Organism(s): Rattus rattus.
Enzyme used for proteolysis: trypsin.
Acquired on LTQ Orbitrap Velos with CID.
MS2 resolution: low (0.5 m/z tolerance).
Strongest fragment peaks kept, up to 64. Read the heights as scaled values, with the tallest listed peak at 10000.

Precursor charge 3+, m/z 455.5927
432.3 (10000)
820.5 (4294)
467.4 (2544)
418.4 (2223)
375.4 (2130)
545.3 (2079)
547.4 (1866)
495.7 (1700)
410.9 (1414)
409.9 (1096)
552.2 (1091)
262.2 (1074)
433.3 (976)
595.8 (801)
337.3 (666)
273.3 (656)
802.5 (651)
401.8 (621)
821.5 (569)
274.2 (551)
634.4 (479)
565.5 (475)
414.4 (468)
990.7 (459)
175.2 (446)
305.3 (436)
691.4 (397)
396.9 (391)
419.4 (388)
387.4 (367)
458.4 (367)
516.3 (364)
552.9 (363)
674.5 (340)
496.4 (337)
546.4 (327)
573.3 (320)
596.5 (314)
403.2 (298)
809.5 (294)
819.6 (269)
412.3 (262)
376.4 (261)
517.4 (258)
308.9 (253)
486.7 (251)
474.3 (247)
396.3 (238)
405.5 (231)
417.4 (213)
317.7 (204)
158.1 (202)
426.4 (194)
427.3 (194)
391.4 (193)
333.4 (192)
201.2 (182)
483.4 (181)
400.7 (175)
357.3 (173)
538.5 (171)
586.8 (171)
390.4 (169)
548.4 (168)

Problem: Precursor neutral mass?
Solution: From (m/z − 1.00728) × 3 we get 1363.756 Da.

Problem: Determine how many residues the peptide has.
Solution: Its length is 10 residues.

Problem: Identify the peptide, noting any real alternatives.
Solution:
1) [+304.2054]-IESGELGLSR	confident, 99%

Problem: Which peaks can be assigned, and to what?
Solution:
* 175.2 = y1
* 262.2 = y2
* 375.4 = y3
* 432.3 = y4
* 545.3 = y5
* 273.3 = y5^2
* 674.5 = y6
* 409.9 = y8^2
* 474.3 = y9^2
* 418.4 = b1
* 547.4 = b2
* 634.4 = b3
* 691.4 = b4
* 820.5 = b5
* 410.9 = b5^2
* 467.4 = b6^2
* 990.7 = b7
* 495.7 = b7^2
* 552.2 = b8^2
* 595.8 = b9^2
* 158.1 = y1-NH3
* 414.4 = y4-H2O
* 802.5 = b5-H2O
* 376.4 = y3+i
* 419.4 = b1+i
* 433.3 = y4+i
* 546.4 = y5+i
* 548.4 = b2+i
* 821.5 = b5+i

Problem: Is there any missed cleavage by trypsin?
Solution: It has none.

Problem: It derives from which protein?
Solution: EF-hand calcium binding domain 14 (Efcab14, A0A8I5ZLM3, Rattus norvegicus), residues 139 to 148.

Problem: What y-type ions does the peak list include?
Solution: y1, y2, y3, y4, y5, y6, y8 and y9.

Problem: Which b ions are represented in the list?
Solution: b1, b2, b3, b4, b5, b6, b7, b8 and b9.